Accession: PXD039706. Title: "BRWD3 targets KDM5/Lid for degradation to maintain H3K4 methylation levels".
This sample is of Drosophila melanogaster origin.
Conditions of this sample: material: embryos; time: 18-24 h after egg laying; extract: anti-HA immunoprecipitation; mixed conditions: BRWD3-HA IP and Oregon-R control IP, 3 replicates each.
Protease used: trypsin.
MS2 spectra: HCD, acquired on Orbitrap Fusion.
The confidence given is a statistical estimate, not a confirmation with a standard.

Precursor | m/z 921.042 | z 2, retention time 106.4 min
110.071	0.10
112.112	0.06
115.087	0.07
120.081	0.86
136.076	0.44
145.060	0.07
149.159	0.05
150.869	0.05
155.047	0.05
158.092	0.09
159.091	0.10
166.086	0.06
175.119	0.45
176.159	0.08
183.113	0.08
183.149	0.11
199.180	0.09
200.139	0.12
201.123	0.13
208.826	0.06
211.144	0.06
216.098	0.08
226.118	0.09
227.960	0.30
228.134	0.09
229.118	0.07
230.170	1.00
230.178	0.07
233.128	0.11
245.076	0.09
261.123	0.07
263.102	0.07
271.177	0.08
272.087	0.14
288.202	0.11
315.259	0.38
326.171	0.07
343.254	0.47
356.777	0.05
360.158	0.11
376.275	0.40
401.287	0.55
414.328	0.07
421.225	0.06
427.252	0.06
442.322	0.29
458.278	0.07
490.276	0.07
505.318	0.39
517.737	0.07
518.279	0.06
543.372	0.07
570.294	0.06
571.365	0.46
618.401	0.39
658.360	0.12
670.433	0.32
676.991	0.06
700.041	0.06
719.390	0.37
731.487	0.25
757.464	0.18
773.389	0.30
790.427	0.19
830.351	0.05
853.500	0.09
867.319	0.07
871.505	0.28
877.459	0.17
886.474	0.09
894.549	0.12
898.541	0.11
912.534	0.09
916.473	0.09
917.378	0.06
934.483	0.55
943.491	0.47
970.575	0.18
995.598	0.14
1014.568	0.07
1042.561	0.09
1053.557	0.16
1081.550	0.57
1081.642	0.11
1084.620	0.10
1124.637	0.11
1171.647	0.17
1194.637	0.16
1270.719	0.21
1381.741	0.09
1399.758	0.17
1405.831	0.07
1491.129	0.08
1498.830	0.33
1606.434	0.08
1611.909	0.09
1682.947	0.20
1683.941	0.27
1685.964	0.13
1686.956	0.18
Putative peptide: [+229.1629]-IVEVSNPIIMDLLR (confidence 99%)
Monoisotopic mass: 1840.0695 Da
Share of listed intensity explained: 37%
Bonds covered: 10 of 13
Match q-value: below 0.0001
Organism: Drosophila melanogaster
Neutral mass: 1840.069 Da
Order not fixed by the main ion series: P7-I8, I9-D11
Explained peaks: 175.119 -> y1 +R, 288.202 -> y2 +L, 401.287 -> y3 +L, 970.575 -> y8, 1084.620 -> y9 +N, 1171.647 -> y10 +S, 1270.719 -> y11 +V, 1399.758 -> y12 +E, 1498.830 -> y13 +V, 343.254 -> b1 +[+229.1629]-I, 442.322 -> b2 +V, 571.365 -> b3 +E, 670.433 -> b4 +V, 757.464 -> b5 +S, 871.505 -> b6 +N, 1081.642 -> b8 +PI, 158.092 -> y1-17, 271.177 -> y2-17, 1381.741 -> y12-18, 853.500 -> b6-18, 315.259 -> a1, 414.328 -> a2, 543.372 -> a3, 912.534 -> precursor-17^2, 360.158 -> int(IMD), 570.294 -> int(PIIMD), 230.170 -> whole tag